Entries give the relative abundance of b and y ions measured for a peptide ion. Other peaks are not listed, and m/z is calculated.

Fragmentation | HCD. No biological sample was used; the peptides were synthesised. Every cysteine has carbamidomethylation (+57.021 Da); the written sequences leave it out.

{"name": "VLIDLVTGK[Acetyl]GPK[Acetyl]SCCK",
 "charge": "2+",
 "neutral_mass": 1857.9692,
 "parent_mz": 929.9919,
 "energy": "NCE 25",
 "peaks": [[147.113,2,"y1"],[213.160,14,"b2"],[307.143,7,"y2"],[326.244,3,"b3"],[441.271,31,"b4"],[467.174,10,"y3"],[554.206,23,"y4"],[554.355,27,"b5"],[603.784,5,"y10++"],[653.423,22,"b6"],[709.860,4,"y12++"],[724.312,2,"y5"],[754.471,11,"b7"],[767.374,4,"y13++"],[811.492,4,"b8"],[821.364,32,"y6"],[823.916,11,"y14++"],[878.386,86,"y7"],[981.598,21,"b9"],[1038.619,9,"b10"],[1048.491,21,"y8"],[1105.513,63,"y9"],[1206.561,100,"y10"],[1305.629,31,"y11"],[1418.713,8,"y12"],[1533.740,12,"y13"],[1646.824,2,"y14"]]}

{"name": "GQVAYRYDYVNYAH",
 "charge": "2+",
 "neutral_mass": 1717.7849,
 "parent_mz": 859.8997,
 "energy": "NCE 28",
 "peaks": [[156.077,100,"y1"],[186.087,9,"b2"],[227.114,31,"y2"],[285.156,5,"b3"],[356.193,2,"b4"],[390.177,11,"y3"],[504.220,11,"y4"],[558.759,3,"b9++"],[603.289,3,"y5"],[608.293,3,"b10++"],[665.315,9,"b11++"],[675.357,3,"b6"],[717.826,2,"y11++"],[746.846,6,"b12++"],[766.352,6,"y6"],[767.360,3,"y12++"],[782.365,2,"b13++"],[838.421,2,"b7"],[953.448,13,"b8"],[1044.442,1,"y8"],[1116.511,6,"b9"],[1215.579,11,"b10"],[1329.622,16,"b11"],[1434.644,2,"y11"],[1492.686,12,"b12"],[1563.723,37,"b13"]]}

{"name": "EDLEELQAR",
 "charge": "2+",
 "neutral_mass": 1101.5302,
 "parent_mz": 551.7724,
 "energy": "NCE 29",
 "peaks": [[175.119,11,"y1"],[245.077,39,"b2"],[246.156,23,"y2"],[358.161,9,"b3"],[373.196,1,"y6++"],[374.215,41,"y3"],[429.738,5,"y7++"],[487.203,4,"b4"],[487.299,60,"y4"],[616.246,4,"b5"],[616.341,100,"y5"],[745.384,85,"y6"],[858.468,31,"y7"],[973.495,6,"y8"]]}

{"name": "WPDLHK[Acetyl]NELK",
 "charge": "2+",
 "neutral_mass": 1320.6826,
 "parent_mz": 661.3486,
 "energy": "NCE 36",
 "peaks": [[147.113,91,"y1"],[260.197,71,"y2"],[284.139,5,"b2"],[399.166,12,"b3"],[405.727,26,"y6++"],[462.269,34,"y7++"],[503.282,26,"y4"],[519.783,16,"y8++"],[568.309,100,"y9++"],[649.309,29,"b5"],[673.388,71,"y5"],[810.447,65,"y6"],[819.415,12,"b6"],[923.531,39,"y7"],[933.458,5,"b7"],[1038.558,48,"y8"],[1062.500,12,"b8"],[1135.611,37,"y9"]]}

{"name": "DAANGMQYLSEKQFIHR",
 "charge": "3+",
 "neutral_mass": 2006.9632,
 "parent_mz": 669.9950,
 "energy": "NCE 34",
 "peaks": [[175.119,97,"y1"],[187.071,100,"b2"],[258.108,19,"b3"],[414.746,5,"y6++"],[425.262,8,"y3"],[522.783,16,"y8++"],[572.330,22,"y4"],[579.325,8,"y9++"],[660.857,30,"y10++"],[700.389,22,"y5"],[724.886,19,"y11++"],[790.406,19,"y12++"],[818.917,41,"y13++"],[828.484,11,"y6"],[875.938,24,"y14++"],[911.457,14,"y15++"],[957.526,11,"y7"],[1044.558,30,"y8"],[1157.643,14,"y9"],[1320.706,8,"y10"]]}

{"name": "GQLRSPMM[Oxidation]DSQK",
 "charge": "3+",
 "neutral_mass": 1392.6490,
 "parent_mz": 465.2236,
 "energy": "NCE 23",
 "peaks": [[147.113,2,"y1"],[186.087,19,"b2"],[299.171,2,"b3"],[312.637,2,"y5++"],[320.182,5,"b6++"],[362.203,4,"y3"],[385.703,4,"b7++"],[426.683,4,"y7++"],[459.220,6,"b8++"],[477.230,8,"y4"],[542.305,3,"b5"],[548.250,21,"y9++"],[604.792,100,"y10++"],[624.266,19,"y5"],[755.306,3,"y6"],[770.398,3,"b7"]]}

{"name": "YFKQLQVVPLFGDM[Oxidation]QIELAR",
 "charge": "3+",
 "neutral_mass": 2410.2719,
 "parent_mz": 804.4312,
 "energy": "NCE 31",
 "peaks": [[175.119,20,"y1"],[246.156,17,"y2"],[311.139,10,"b2"],[359.240,18,"y3"],[404.721,19,"b6++"],[438.734,5,"y7++"],[439.234,5,"b3"],[454.255,25,"b7++"],[488.283,32,"y4"],[496.247,3,"y8++"],[503.790,5,"b8++"],[552.316,3,"b9++"],[567.293,11,"b4"],[598.292,29,"y10++"],[601.367,19,"y5"],[654.834,4,"y11++"],[680.377,11,"b5"],[703.361,100,"y12++"],[729.425,23,"y6"],[752.895,12,"y13++"],[808.435,37,"b6"],[876.461,25,"y7"],[907.504,58,"b7"],[991.488,11,"y8"],[1006.572,52,"b8"],[1048.509,59,"y9"],[1195.578,45,"y10"],[1216.709,5,"b10"],[1308.662,14,"y11"],[1405.714,59,"y12"]]}

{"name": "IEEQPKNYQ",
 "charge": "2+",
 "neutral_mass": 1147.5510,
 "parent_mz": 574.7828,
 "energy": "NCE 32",
 "peaks": [[147.076,33,"y1"],[243.134,50,"b2"],[310.140,6,"y2"],[325.169,4,"y5++"],[372.177,13,"b3"],[389.198,8,"y6++"],[424.183,4,"y3"],[500.235,5,"b4"],[552.278,9,"y4"],[597.288,5,"b5"],[649.330,100,"y5"],[777.389,5,"y6"],[839.426,7,"b7"],[906.432,20,"y7"],[1002.489,6,"b8"],[1035.474,8,"y8"]]}

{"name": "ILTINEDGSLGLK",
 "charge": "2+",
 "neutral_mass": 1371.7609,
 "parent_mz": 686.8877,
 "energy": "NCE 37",
 "peaks": [[147.113,18,"y1"],[227.175,76,"b2"],[260.197,9,"y2"],[317.218,41,"y3"],[328.223,31,"b3"],[430.302,27,"y4"],[517.334,11,"y5"],[574.356,56,"y6"],[689.383,39,"y7"],[818.425,28,"y8"],[932.468,100,"y9"],[1045.552,31,"y10"],[1146.600,48,"y11"],[1259.684,6,"y12"]]}

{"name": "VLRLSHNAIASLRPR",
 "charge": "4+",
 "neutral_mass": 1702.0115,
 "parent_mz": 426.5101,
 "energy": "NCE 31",
 "peaks": [[175.119,13,"y1"],[213.160,2,"b2"],[272.172,11,"y2"],[314.698,3,"y5++"],[350.217,23,"y6++"],[353.722,24,"b6++"],[369.261,7,"b3"],[378.888,14,"y10+++"],[388.228,3,"b11+++"],[406.759,39,"y7++"],[407.899,3,"y11+++"],[410.743,34,"b7++"],[428.273,3,"y3"],[442.277,65,"y8++"],[445.593,2,"y12+++"],[446.262,18,"b8++"],[482.345,3,"b4"],[497.627,16,"y13+++"],[499.299,100,"y9++"],[502.804,3,"b9++"],[535.322,42,"y14+++"],[538.322,1,"b10++"],[567.828,5,"y10++"],[569.377,30,"b5"],[628.389,4,"y5"],[667.886,3,"y12++"],[699.426,8,"y6"],[706.436,11,"b6"],[812.510,2,"y7"]]}

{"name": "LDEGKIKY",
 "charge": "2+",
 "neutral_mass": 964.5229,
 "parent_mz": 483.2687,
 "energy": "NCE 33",
 "peaks": [[182.081,68,"y1"],[229.118,61,"b2"],[304.692,3,"y5++"],[310.176,35,"y2"],[358.161,5,"b3"],[369.213,7,"y6++"],[392.732,2,"b7++"],[415.182,3,"b4"],[423.260,14,"y3"],[426.727,22,"y7++"],[543.277,62,"b5"],[551.355,7,"y4"],[608.377,42,"y5"],[656.361,22,"b6"],[737.419,55,"y6"],[784.456,6,"b7"],[852.446,100,"y7"]]}

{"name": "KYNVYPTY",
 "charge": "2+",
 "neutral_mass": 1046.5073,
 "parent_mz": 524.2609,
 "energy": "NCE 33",
 "peaks": [[182.081,100,"y1"],[283.129,50,"y2"],[334.674,2,"b5++"],[380.182,85,"y3"],[383.200,2,"b6++"],[406.208,56,"b3"],[505.277,75,"b4"],[543.245,29,"y4"],[668.340,97,"b5"],[765.393,3,"b6"],[866.441,13,"b7"]]}

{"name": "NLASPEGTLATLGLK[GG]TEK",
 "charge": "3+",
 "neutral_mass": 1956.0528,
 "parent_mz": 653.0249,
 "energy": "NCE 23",
 "peaks": [[147.113,1,"y1"],[228.134,38,"b2"],[299.171,16,"b3"],[377.203,3,"y3"],[386.203,10,"b4"],[451.769,1,"y7++"],[502.293,2,"y8++"],[537.811,1,"y9++"],[619.341,4,"y4"],[673.388,1,"y12++"],[732.425,3,"y5"],[737.909,1,"y13++"],[770.368,1,"b8"],[786.436,67,"y14++"],[789.446,18,"y6"],[829.952,57,"y15++"],[865.470,100,"y16++"],[902.531,5,"y7"],[922.012,2,"y17++"],[1003.578,7,"y8"],[1055.537,1,"b11"],[1074.615,6,"y9"],[1187.699,1,"y10"]]}